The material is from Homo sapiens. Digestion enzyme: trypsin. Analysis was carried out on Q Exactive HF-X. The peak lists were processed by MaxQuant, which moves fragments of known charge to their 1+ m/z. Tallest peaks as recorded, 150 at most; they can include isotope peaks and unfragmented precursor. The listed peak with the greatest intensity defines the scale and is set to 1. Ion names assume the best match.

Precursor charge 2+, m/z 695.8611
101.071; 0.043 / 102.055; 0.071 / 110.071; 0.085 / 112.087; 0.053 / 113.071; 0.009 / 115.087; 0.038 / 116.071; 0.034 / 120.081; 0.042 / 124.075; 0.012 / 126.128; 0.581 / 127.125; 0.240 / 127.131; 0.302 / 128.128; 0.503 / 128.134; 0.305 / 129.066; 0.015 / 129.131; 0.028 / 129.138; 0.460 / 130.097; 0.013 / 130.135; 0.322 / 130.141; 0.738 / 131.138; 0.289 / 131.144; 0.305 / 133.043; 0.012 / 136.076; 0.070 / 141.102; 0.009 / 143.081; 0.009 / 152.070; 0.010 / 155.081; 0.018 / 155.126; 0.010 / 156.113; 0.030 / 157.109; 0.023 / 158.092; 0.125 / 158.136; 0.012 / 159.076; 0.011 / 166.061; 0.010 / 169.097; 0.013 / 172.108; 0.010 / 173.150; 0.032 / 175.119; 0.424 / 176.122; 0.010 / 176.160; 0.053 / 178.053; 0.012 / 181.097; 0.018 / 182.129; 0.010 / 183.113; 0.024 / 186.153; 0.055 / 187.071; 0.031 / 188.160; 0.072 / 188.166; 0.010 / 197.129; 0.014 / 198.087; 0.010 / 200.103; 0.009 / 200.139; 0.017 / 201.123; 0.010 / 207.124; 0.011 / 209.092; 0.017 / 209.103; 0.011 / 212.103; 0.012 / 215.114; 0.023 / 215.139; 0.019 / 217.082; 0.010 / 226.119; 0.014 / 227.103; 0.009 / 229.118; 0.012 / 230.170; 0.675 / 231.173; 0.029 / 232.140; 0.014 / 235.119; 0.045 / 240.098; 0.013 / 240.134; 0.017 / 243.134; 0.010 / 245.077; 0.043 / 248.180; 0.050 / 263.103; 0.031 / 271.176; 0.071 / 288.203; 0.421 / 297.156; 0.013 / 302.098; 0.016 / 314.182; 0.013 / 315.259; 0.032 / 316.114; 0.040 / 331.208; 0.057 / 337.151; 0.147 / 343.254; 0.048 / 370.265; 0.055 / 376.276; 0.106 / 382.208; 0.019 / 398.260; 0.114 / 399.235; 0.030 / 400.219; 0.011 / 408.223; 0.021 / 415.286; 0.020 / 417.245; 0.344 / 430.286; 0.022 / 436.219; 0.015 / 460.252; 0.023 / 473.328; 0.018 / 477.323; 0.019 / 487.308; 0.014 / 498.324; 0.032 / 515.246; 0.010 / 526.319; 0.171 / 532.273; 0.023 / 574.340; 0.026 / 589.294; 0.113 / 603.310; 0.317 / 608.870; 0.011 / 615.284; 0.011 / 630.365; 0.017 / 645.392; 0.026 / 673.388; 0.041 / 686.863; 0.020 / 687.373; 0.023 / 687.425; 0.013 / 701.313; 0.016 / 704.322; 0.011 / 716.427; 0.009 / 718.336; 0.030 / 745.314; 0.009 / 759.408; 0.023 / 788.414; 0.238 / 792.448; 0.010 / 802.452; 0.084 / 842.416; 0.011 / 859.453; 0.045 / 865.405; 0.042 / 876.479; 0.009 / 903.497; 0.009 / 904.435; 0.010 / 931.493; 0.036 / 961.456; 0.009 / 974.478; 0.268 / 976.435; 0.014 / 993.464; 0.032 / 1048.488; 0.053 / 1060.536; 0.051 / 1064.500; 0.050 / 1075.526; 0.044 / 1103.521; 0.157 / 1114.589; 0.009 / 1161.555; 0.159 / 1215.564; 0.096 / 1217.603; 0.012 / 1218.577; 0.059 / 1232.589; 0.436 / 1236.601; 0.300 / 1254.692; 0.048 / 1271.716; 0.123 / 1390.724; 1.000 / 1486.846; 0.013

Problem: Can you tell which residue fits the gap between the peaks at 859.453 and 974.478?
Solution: The gap is 115.025, which matches aspartate (D), residue mass 115.027.

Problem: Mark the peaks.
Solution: 175.119 [y1]; 288.203 [y2]; 417.245 [y3]; 532.273 [y4]; 603.310 [y5]; 718.336 [y6]; 865.405 [y7]; 993.464 [y8]; 1064.500 [y9]; 398.260 [b2]; 526.319 [b3]; 673.388 [b4]; 788.414 [b5]; 859.453 [b6]; 974.478 [b7]; 1103.521 [b8]; 157.109 [y1-H2O]; 158.092 [y1-NH3]; 271.176 [y2-NH3]; 399.235 [y3-H2O]; 400.219 [y3-NH3]; 515.246 [y4-NH3]; 701.313 [y6-NH3]; 976.435 [y8-NH3]; 370.265 [a2]; 498.324 [a3]; 645.392 [a4]; 1075.526 [a8]; 686.863 [p-H2O++]; 1390.724 [p]; 302.098 [int(DAD)]; 316.114 [int(ADE)]; 101.071 [Q immonium]; 102.055 [E immonium]; 112.087 [R-NH3 immonium]; 120.081 [F immonium]; 230.170 [intact tag]; 126.128 [reporter ion]; 127.125 [reporter ion]; 127.131 [reporter ion]; 128.128 [reporter ion]; 128.134 [reporter ion]; 129.131 [reporter ion]; 129.138 [reporter ion]; 130.135 [reporter ion]; 130.141 [reporter ion]; 131.138 [reporter ion]; 131.144 [reporter ion]; 176.122 [y1 isotope]; 231.173 [intact tag isotope]

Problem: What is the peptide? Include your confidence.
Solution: [TMT6plex]-PAQFDADELR
Est. probability: 99%